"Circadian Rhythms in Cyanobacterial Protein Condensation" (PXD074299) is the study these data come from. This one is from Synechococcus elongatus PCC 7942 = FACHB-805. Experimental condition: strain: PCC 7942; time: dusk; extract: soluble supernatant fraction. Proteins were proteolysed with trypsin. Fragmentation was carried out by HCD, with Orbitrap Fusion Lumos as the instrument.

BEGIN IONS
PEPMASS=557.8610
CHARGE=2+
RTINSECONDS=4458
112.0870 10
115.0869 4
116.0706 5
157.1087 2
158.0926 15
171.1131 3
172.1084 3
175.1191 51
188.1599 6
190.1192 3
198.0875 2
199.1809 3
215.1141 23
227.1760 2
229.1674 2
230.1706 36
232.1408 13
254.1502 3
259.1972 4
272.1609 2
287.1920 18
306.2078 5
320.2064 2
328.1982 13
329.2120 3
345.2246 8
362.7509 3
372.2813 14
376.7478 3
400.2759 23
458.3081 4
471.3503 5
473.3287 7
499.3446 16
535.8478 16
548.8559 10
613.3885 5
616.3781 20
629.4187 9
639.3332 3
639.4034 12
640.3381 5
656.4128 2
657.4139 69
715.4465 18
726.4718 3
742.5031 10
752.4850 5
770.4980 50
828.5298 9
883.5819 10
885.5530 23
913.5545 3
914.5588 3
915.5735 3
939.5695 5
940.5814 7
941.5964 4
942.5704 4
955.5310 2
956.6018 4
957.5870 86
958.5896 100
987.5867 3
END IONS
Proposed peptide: [+229.1629]-GLVGTIIGR
Probability correct: 99%
Competing matches: n/a
Theoretical neutral mass: 1113.7073 Da
Precursor error: +0.1 ppm
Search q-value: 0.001
Taxon: Synechococcus elongatus
Precursor neutral mass: 1113.707 Da
Residues the ladder does not order: G4-T5
Ions assigned: 112.0870 -> immonium R-NH3, 157.1087 -> y1-H2O, 158.0926 -> y1-NH3, 171.1131 -> internal IG, 175.1191 -> y1, 199.1809 -> internal II-CO, 215.1141 -> y2-NH3, 227.1760 -> internal II, 230.1706 -> whole tag, 232.1408 -> y2, 254.1502 -> internal GTI-H2O, 259.1972 -> a1, 272.1609 -> internal GTI, 287.1920 -> b1, 328.1982 -> y3-NH3, 345.2246 -> y3, 372.2813 -> a2, 400.2759 -> b2, 458.3081 -> y4, 471.3503 -> a3, 499.3446 -> b3, 548.8559 -> precursor-H2O(2+), 616.3781 -> y6, 629.4187 -> a5, 639.4034 -> b5-H2O, 657.4139 -> b5, 715.4465 -> y7, 742.5031 -> a6, 752.4850 -> b6-H2O, 770.4980 -> b6, 828.5298 -> y8, 883.5819 -> b7